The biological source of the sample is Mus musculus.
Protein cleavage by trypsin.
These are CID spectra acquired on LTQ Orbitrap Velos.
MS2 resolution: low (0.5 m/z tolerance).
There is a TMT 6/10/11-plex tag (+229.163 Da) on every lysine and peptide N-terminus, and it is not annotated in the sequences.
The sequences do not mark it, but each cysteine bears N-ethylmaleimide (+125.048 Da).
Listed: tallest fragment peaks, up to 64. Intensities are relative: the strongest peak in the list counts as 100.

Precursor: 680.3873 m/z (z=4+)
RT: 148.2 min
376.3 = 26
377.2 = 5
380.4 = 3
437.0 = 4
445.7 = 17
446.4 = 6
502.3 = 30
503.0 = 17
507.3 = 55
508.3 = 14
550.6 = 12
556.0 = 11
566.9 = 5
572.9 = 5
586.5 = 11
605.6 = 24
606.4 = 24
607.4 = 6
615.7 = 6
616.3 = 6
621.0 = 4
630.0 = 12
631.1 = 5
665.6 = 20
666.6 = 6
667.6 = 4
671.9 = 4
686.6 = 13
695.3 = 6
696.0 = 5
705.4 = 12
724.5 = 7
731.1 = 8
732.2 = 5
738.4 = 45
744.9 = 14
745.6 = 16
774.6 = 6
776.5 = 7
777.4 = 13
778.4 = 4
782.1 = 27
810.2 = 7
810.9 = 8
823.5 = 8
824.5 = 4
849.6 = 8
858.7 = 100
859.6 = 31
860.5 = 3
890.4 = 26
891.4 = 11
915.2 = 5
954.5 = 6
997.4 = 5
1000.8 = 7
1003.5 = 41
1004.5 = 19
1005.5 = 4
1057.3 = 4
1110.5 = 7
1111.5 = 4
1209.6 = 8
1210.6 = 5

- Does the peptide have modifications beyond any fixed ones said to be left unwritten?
  No, nothing to report.

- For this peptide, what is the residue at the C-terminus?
  That is lysine (K).

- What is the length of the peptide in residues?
  Length: 22 residues.

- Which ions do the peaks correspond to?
  376.3  y1
507.3  y2
606.4  y3
776.5  y5
550.6  y8(2+)
665.6  y10(2+)
731.1  y11(2+)
774.6  y12(2+)
858.7  y14(2+)
915.2  y15(2+)
777.4  b6
890.4  b7
1003.5  b8
586.5  b10(2+)
630.0  b11(2+)
695.3  b12(2+)
744.9  b13(2+)
849.6  y14-H2O(2+)
686.6  b12-H2O(2+)
445.7  b7(2+) or y6(2+)
377.2  y1 M+1
508.3  y2 M+1
607.4  y3 M+1
778.4  b6 M+1
891.4  b7 M+1
1004.5  b8 M+1

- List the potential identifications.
  MSANSGLLPASMVMPLLGLVMK
ID confidence: confident

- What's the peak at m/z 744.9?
  m/z 744.9: b13(2+), the first 13 residues (MSANSGLLPASMV), charge 2+.

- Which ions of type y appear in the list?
  y1, y2, y3, y5, y8, y10, y11, y12, y14 and y15.

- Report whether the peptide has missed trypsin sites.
  Missed cleavages: none.